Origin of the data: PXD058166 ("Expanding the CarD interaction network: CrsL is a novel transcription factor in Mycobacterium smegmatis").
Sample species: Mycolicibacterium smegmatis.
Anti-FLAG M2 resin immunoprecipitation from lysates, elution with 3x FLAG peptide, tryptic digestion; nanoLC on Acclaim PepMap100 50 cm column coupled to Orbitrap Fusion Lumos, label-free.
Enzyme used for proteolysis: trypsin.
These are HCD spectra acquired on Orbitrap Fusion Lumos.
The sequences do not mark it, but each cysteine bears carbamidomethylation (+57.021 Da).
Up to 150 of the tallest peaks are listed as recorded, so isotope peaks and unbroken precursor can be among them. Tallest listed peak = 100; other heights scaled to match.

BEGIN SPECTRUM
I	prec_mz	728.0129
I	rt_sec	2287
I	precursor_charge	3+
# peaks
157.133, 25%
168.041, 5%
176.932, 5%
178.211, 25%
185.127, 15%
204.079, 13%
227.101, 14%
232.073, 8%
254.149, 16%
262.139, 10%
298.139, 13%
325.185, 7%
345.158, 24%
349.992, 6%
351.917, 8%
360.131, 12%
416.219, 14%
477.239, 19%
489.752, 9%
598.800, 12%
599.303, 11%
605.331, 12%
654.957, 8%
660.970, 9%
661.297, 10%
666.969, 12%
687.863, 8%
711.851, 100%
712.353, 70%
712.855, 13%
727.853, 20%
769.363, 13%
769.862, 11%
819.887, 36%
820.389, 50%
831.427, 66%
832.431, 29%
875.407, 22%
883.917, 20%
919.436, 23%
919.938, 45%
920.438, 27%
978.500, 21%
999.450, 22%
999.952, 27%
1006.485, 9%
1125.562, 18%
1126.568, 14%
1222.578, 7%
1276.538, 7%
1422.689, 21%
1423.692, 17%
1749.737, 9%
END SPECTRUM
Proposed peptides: {"ALCAQTDPEAFFPEKGGSTR": "secure"}
Modified residues: only the fixed ones; Molecular formula: C94H144N26O32S; Theoretical neutral mass: 2181.0161 Da; Precursor error: +0.4 ppm; Matched intensity: 83%; Bonds covered: 12 of 19; Source protein: Transcriptional regulator WhiB2 (whiB2, A0QTG3); Location: 65-84; Taxon: Mycolicibacterium smegmatis; Observed mass: 2181.017 Da; Stretches of unproven order: A1-L2, P8-E9, P13-E14, G16-R20
Peaks accounted for: 157.133 a2, 185.127 b2, 204.079 CA-CO internal, 227.101 PE internal, 232.073 CA internal, 298.139 PEA internal, 345.158 b3, 360.131 CAQ internal, 416.219 y8(2+), 477.239 y5, 489.752 y9(2+), 598.800 y11(2+), 599.303 y11(2+) iso1, 605.331 y6, 711.851 y13(2+), 712.353 y13(2+) iso1, 712.855 y13(2+) iso2, 769.363 y14(2+), 769.862 y14(2+) iso1, 819.887 y15(2+), 820.389 y15(2+) iso1, 831.427 y8, 832.431 y8 iso1, 875.407 y16-NH3(2+), 883.917 y16(2+), 919.436 y17(2+), 919.938 y17(2+) iso1, 920.438 y17(2+) iso2, 978.500 y9, 999.450 y18(2+), 999.952 y18(2+) iso1, 1125.562 y10, 1126.568 y10 iso1, 1422.689 y13, 1423.692 y13 iso1